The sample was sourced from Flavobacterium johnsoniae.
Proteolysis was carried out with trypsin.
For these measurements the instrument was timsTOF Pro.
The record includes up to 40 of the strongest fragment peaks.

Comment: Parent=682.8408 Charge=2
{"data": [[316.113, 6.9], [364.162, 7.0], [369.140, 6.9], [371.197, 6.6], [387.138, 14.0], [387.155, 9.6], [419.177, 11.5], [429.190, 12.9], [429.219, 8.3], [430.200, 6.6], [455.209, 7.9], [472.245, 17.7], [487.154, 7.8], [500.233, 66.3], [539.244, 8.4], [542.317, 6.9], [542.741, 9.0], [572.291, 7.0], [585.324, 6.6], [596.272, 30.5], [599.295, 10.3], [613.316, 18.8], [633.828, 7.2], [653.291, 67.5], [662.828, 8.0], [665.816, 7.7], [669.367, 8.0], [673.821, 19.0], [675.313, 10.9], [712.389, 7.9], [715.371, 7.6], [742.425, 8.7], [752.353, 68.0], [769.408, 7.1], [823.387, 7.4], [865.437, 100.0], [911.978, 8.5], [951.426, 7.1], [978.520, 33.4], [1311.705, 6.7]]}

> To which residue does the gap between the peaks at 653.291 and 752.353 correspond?
For a gap of 99.062, the match is valine (V), with residue mass 99.068.

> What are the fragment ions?
y_4 = 539.244 | y_5 +G = 596.272 | y_6 +G = 653.291 | y_7 +V = 752.353 | y_8 +I = 865.437 | y_9 +I = 978.520 | b_4 = 387.155 | b_5 +I = 500.233 | b_6 +I = 613.316 | b_7 +V = 712.389 | b_8 +G = 769.408 | b_4-H2O = 369.140 | a_6 = 585.324 | p-H2O²⁺ = 673.821 | DAE internal = 316.113

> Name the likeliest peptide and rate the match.
ADAEIIVGGNYDK
Assignment confidence: very high

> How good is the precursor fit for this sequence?
Error in ppm: +3.7 (calculated m/z 682.8383).

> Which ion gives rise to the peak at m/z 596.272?
The peak at m/z 596.272 is the ion y_5, which here means the last 5 residues (GNYDK), charge 1+.

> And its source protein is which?
L-glutamate gamma-semialdehyde dehydrogenase (BKM63_09760, A0A1J7CK39), residues 389 to 401 (shared; other genes: 1).

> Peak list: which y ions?
y4, y5, y6, y7, y8 and y9.